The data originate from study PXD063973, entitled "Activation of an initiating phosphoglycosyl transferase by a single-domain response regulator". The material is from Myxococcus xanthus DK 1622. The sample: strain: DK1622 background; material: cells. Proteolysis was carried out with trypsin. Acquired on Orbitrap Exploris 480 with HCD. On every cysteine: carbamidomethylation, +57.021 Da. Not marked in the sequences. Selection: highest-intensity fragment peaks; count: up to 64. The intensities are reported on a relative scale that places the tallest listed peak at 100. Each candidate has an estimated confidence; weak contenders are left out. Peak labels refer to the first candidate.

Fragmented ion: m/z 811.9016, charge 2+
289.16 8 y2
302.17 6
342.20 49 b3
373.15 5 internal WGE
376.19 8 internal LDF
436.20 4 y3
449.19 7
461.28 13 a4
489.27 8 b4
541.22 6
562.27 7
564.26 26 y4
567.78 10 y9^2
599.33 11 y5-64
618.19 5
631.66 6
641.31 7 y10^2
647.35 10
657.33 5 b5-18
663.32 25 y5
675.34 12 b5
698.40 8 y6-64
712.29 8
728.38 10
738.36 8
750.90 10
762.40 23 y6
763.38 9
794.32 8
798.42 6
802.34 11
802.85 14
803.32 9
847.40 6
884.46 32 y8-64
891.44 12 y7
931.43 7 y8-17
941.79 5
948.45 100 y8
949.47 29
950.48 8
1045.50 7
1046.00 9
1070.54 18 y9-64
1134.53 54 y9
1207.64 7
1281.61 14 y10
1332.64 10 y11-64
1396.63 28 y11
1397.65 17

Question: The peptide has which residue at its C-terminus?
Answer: R (arginine).

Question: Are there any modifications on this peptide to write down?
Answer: Yes, this peptide carries oxidation on M11.

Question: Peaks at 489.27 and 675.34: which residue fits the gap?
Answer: Taking the difference yields 186.07, in agreement with tryptophan (W), residue mass 186.08.

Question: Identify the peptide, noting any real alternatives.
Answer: ILDFWGEVVQM(ox)NR (99%)

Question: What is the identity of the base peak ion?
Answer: At m/z 948.45: y8, corresponding to the last 8 residues (GEVVQMNR), charge 1+.